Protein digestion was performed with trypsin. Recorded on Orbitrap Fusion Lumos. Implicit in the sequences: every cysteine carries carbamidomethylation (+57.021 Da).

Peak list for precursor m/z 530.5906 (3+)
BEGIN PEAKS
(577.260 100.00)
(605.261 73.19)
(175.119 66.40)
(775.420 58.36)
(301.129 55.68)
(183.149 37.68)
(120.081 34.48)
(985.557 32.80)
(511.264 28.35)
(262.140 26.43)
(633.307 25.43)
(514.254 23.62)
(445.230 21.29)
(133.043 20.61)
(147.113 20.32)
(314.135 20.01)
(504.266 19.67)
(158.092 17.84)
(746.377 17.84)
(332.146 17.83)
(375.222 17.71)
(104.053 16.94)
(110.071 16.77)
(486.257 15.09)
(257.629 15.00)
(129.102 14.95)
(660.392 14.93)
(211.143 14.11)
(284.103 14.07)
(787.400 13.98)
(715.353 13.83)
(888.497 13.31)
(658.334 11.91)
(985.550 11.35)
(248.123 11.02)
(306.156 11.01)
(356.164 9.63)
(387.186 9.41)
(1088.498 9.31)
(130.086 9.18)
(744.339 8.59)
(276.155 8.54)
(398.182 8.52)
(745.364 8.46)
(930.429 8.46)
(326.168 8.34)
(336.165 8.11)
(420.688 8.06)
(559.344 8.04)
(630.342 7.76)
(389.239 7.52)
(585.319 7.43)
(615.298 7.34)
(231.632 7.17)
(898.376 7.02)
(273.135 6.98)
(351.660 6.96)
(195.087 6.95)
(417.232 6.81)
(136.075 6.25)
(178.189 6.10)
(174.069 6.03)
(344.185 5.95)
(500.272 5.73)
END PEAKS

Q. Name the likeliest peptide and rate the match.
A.
1) YHPLFGNQEELDK: secure

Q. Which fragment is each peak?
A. 301.13 is b2 | 120.08 is imm. F | 511.26 is b4 | 262.14 is y2 | 633.31 is y5 | 147.11 is y1 | 504.27 is y4 | 375.22 is y3 | 110.07 is imm. H | 486.26 is y4-H2O | 129.10 is y1-H2O | 715.35 is b6 | 658.33 is b5 | 130.09 is y1-NH3 | 744.34 is y6-NH3 | 398.18 is b3 | 630.34 is a5 | 615.30 is y5-H2O | 273.14 is a2 | 136.08 is imm. Y

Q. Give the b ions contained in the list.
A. b2, b3, b4, b5 and b6.

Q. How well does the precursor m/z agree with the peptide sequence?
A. theoretical_mz=530.5913; error=-1.4 ppm.

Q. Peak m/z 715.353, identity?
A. The signal at m/z 715.353 corresponds to b6, namely the first 6 residues (YHPLFG), charge 1+.